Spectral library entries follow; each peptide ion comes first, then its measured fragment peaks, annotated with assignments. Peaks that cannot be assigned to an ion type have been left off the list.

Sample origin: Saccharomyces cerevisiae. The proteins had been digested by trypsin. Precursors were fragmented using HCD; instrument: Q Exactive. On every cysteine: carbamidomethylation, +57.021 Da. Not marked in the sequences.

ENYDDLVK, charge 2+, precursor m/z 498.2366
72.081=75 <imm V> / 84.045=53 <imm E-H2O> / 84.081=47 <imm K-NH3> / 86.097=100 <imm L/I> / 102.055=24 <a1> /
129.102=46 <y1-H2O> / 130.086=51 <y1-NH3> / 136.075=97 <imm Y> / 147.112=92 <y1> / 226.081=21 <b2-H2O> /
246.180=27 <y2> / 394.123=17 <int. YDD> / 474.290=22 <y4> / 589.317=31 <y5> / 752.378=20 <y6>
Probability: 99%

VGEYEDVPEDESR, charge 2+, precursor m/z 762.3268
129.102=5 <a2> / 136.075=17 <imm Y> / 157.097=11 <b2> / 175.118=8 <y1> / 187.070=5 <int. GE> /
258.143=3 <a3> / 262.149=9 <y2> / 265.116=3 <int. EY-CO> / 286.139=16 <b3> / 293.113=5 <int. EY> /
350.133=5 <int. GEY> / 391.192=12 <y3> / 408.139=9 <int. YED> / 449.201=3 <b4> / 506.218=6 <y4> /
693.267=5 <b6> / 732.312=100 <y6> / 831.380=23 <y7> / 946.415=29 <y8> / 1075.450=19 <y9>
Probability: 99%

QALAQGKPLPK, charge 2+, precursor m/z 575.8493
84.045=12 <imm Q-NH3> / 84.081=56 <imm K-NH3> / 86.096=100 <imm L/I> / 101.071=22 <a1> / 129.102=46 <y1-H2O> /
130.085=24 <y1-NH3> / 147.112=57 <y1> / 172.108=30 <a2> / 182.092=30 <b2-H2O> / 185.129=18 <int. AL> /
200.103=34 <b2> / 226.154=22 <y2-H2O> / 244.165=85 <y2> / 295.176=10 <b3-H2O> / 296.161=34 <b3-NH3> /
313.187=17 <b3> / 454.299=35 <y4> / 566.842=27 <precursor-H2O^2> / 567.343=40 <precursor-NH3^2> / 639.415=26 <y6> /
838.513=24 <y8> / 951.591=19 <y9>
Probability: 99%

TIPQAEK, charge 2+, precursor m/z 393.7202
70.066=14 <imm P> / 74.061=4 <a1> / 84.044=2 <imm E-H2O> / 84.081=8 <imm K-NH3> / 86.096=15 <imm L/I> /
101.071=14 <imm Q> / 129.102=12 <y1-H2O> / 130.085=5 <y1-NH3> / 147.112=11 <y1> / 187.143=100 <a2> /
198.123=3 <int. PQ-CO> / 215.137=10 <b2> / 226.118=11 <int. PQ> / 286.653=13 <y5^2> / 297.153=7 <int. PQA> /
347.192=9 <y3> / 426.197=5 <int. PQAE> / 475.248=2 <y4> / 555.282=7 <y5-NH3> / 572.308=24 <y5>
Probability: 95%

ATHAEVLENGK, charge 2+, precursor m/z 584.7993
84.045=10 <imm E-H2O> / 84.081=65 <imm K-NH3> / 86.096=36 <imm L/I> / 110.071=100 <imm H> / 129.102=69 <y1-H2O> /
130.085=30 <y1-NH3> / 147.112=36 <y1> / 204.132=37 <y2> / 209.101=15 <int. HA> / 292.135=13 <b3-H2O> /
310.149=33 <b3> / 318.177=37 <y3> / 429.210=12 <y4-H2O> / 498.761=55 <y9^2> / 510.238=10 <b5> /
560.306=16 <y5> / 609.296=14 <b6> / 641.367=9 <y6-H2O> / 659.379=15 <y6> / 788.409=15 <y7> /
859.441=33 <y8>
Probability: 99%